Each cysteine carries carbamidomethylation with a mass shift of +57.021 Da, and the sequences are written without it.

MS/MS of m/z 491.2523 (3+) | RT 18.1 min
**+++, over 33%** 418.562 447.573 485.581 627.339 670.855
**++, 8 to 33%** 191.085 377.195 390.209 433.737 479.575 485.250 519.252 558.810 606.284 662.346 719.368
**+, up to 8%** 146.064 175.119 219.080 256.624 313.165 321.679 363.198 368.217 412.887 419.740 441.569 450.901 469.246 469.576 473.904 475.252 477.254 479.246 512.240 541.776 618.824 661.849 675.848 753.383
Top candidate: MSHRLQLSETNR (prob. 0.99)
Chemical formula: C59H102N22O20S; Calculated monoisotopic mass: 1470.7361 Da; Matched intensity: 89%; Bonds covered: 10 of 11; Order not fixed by the main ion series: T10-N11
Ions assigned: 175.119 -> y1, 390.209 -> y3, 519.252 -> y4, 606.284 -> y5, 719.368 -> y6, 558.810 -> y9++, 627.339 -> y10++, 418.562 -> y10+++, 670.855 -> y11++, 447.573 -> y11+++, 219.080 -> b2, 512.240 -> b4, 256.624 -> b4++, 313.165 -> b5++, 753.383 -> b6, 377.195 -> b6++, 433.737 -> b7++, 477.254 -> b8++, 541.776 -> b9++, 618.824 -> y10-NH3++, 661.849 -> y11-H2O++, 662.346 -> y11-NH3++, 191.085 -> a2, 485.250 -> p-H2O+++, 485.581 -> p-NH3+++

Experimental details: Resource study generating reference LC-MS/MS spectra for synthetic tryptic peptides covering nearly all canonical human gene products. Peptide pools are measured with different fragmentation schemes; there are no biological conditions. Conditions of this sample: run type: standard. Frag. method: HCD. The peptides are synthetic standards.